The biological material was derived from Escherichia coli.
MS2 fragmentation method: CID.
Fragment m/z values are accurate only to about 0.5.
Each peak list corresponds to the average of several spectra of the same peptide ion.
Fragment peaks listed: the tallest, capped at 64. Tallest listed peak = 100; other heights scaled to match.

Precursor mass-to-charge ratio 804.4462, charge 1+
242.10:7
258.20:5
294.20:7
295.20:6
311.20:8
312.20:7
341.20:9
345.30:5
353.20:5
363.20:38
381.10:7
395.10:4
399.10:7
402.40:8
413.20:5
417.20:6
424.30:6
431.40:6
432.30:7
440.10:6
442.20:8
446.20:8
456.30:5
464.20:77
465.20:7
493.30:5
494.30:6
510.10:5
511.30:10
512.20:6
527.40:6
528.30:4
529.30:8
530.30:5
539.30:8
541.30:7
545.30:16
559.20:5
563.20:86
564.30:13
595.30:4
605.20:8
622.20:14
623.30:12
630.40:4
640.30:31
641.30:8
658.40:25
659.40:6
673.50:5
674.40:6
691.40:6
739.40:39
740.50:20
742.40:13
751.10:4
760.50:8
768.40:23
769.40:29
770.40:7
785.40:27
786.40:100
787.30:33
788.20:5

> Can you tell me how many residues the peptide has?
A total of 7 residues.

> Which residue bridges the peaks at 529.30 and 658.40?
Taking the difference yields 129.10, in agreement with glutamate (E), residue mass 129.04.

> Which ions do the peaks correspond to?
{"341.20": "b_3", "363.20": "y_3", "446.20": "y_4-H2O", "464.20": "y_4", "465.20": "y_4 isotope", "511.30": "b_5-H2O", "529.30": "b_5", "545.30": "y_5-H2O", "563.20": "y_5", "564.30": "y_5 isotope", "640.30": "b_6-H2O", "641.30": "b_6-H2O isotope", "658.40": "b_6", "659.40": "b_6 isotope", "786.40": "precursor-H2O"}

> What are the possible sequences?
LQVTSEK (0.99)

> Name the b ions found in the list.
b3, b5 and b6.